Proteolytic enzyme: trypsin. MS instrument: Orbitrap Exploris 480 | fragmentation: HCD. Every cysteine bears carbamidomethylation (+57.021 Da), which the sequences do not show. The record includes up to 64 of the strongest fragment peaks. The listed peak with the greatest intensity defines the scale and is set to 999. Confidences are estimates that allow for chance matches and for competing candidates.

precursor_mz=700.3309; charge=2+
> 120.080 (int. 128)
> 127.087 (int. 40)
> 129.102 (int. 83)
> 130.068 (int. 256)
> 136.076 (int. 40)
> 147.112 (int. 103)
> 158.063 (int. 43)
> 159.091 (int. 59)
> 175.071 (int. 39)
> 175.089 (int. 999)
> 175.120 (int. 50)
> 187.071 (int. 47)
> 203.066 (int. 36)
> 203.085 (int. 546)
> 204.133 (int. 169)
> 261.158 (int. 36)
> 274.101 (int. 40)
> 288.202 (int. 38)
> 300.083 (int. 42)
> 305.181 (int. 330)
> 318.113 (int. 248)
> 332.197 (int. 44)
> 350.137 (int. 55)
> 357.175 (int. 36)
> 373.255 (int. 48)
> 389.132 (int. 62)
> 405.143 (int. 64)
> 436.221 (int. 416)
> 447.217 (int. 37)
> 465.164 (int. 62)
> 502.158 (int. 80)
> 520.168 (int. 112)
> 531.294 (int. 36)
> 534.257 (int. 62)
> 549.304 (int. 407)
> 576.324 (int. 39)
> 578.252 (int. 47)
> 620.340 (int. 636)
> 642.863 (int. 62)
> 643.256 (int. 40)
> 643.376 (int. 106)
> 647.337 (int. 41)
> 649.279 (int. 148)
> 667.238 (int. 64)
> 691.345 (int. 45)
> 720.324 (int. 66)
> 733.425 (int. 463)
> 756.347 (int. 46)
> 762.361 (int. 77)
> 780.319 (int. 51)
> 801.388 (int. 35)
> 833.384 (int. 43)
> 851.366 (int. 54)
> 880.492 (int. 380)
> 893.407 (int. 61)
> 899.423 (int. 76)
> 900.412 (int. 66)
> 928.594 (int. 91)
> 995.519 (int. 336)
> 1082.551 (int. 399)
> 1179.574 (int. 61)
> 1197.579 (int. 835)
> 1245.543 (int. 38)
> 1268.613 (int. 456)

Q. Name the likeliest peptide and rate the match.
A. MADSDFLALMTGK (99%)

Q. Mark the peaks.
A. a2 175.089, y11 1197.579, y6 620.340, b2 203.085, y7 733.425, y12 1268.613, y4 436.221, y5 549.304, y10 1082.551, y8 880.492, y9 995.519, y3 305.181, b3 318.113, y2 204.133, imm(F) 120.080, b5 520.168, y1 147.112, y1-H2O 129.102, b5-H2O 502.158, b4 405.143, b6 667.238, int ADSD 389.132, y11-H2O 1179.574, b7 780.319, int AD 187.071, int FLA 332.197, int ADS 274.101, int DS-CO 175.071, int DS 203.066, int FL 261.158, y5-H2O 531.294

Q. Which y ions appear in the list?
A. y1, y2, y3, y4, y5, y6, y7, y8, y9, y10, y11 and y12.

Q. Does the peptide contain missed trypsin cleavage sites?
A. None were missed.

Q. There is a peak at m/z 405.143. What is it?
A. The annotation at m/z 405.143 is b4, which stands for the first 4 residues (MADS), charge 1+.